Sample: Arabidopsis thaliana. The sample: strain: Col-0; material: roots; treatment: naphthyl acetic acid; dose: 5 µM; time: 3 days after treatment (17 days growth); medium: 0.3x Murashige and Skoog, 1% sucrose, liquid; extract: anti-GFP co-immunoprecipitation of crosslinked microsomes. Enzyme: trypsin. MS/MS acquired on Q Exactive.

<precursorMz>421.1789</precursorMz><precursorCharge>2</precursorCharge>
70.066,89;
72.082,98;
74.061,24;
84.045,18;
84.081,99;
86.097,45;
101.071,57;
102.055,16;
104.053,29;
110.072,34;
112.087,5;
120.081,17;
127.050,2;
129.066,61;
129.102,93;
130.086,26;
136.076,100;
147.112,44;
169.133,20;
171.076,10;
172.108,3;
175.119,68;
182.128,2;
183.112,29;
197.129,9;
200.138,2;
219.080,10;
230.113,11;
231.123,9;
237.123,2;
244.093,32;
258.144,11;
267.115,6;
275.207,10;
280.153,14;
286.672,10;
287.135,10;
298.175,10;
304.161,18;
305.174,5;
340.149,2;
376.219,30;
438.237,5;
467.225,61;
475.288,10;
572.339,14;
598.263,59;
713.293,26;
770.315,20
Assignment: AGDMYER
Confidence in the match: 0.99
Precursor error: -0.4 ppm
Matched intensity: 42%
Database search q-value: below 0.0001
Order taken from the database: none
Annotated peaks:
70.066,89 <?>;
72.082,98 <?>;
74.061,24 <?>;
84.045,18 <immonium E-H2O>;
84.081,99 <?>;
86.097,45 <?>;
101.071,57 <a2>;
102.055,16 <immonium E>;
104.053,29 <immonium M>;
110.072,34 <?>;
112.087,5 <immonium R-NH3>;
120.081,17 <?>;
127.050,2 <?>;
129.066,61 <b2>;
129.102,93 <?>;
130.086,26 <?>;
136.076,100 <immonium Y>;
147.112,44 <?>;
169.133,20 <?>;
171.076,10 <?>;
172.108,3 <?>;
175.119,68 <y1>;
182.128,2 <?>;
183.112,29 <?>;
197.129,9 <?>;
200.138,2 <?>;
219.080,10 <?>;
230.113,11 <?>;
231.123,9 <?>;
237.123,2 <?>;
244.093,32 <b3>;
258.144,11 <?>;
267.115,6 <?>;
275.207,10 <?>;
280.153,14 <?>;
286.672,10 <?>;
287.135,10 <y2-NH3>;
298.175,10 <?>;
304.161,18 <y2>;
305.174,5 <?>;
340.149,2 <?>;
376.219,30 <?>;
438.237,5 <?>;
467.225,61 <y3>;
475.288,10 <?>;
572.339,14 <?>;
598.263,59 <y4>;
713.293,26 <y5>;
770.315,20 <y6>